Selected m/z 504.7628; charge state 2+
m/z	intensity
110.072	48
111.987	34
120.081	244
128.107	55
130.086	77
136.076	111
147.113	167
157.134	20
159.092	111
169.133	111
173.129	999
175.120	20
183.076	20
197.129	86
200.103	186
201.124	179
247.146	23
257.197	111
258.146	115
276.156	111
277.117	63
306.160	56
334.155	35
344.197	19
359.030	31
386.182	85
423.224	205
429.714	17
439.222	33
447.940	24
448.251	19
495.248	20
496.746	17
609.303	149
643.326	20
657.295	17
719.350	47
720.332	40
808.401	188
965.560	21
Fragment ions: y1 at 147.113; y2 at 276.156; y3 at 423.224; y4 at 609.303; y6 at 808.401; b2 at 201.124; y1-NH3 at 130.086; y2-H2O at 258.146; y5-H2O at 719.350; y5-NH3 at 720.332; a2 at 173.129; AQ internal at 200.103; FE internal at 277.117; WF-CO internal at 306.160; WF internal at 334.155; AQW internal at 386.182; imm. F at 120.081; imm. W at 159.092
Likeliest peptide: SLAQWFEK
How sure: almost certain
Competing matches: n/a
Calculated monoisotopic mass: 1007.5076 Da | Explained intensity: 78% | Cleavages seen: 5 of 7 | Source protein: Aspartyl/glutamyl-tRNA(Asn/Gln) amidotransferase subunit B (gatB, S5ZWZ1) | Location: 341-348 | Order not shown by the fragments: S1-L2, A3-Q4

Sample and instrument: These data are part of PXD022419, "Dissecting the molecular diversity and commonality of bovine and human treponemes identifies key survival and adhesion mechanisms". Sample conditions: organism: Treponema pedis; material: cell pellet. Proteins were cut into peptides with trypsin. Mass spectrometer used: Q Exactive.